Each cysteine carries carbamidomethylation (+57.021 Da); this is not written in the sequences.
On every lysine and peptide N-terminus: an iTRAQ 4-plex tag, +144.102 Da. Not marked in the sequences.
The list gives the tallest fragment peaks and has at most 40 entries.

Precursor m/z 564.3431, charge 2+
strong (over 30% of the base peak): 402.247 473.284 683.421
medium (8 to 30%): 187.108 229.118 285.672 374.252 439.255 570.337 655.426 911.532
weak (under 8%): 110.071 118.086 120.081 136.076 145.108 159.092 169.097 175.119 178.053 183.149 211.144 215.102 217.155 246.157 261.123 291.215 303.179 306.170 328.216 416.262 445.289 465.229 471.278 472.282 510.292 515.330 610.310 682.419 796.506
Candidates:
1. TGVAPIIDVV (near certain)
Molecular formula: C49[13C]3H90N11[15N]O15; Explained intensity: 83%; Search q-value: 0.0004; Source protein: Large ribosomal subunit protein uL15 (Rpl27a, P14115); Location: 95-104
Labelled peaks: y1 118.086, y2 217.155, b1 246.157, b2 303.179, b3 402.247, b4 473.284, b5 570.337, b6 683.421, b7 796.506, b8 911.532, a3 374.252, a4 445.289, a6 655.426, internal AP 169.097, internal PI-28 183.149, internal DV-28 187.108, internal PI 211.144, internal DV 215.102, internal ID 229.118, internal PIID 439.255, cleaved tag 145.108

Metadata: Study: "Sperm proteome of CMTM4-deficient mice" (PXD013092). Sample origin: Mus musculus. Conditions of this sample: material: sperm; itraq mix: Cmtm4 knockout and wild type. Protease used: trypsin. The mass spectrometer was Q Exactive.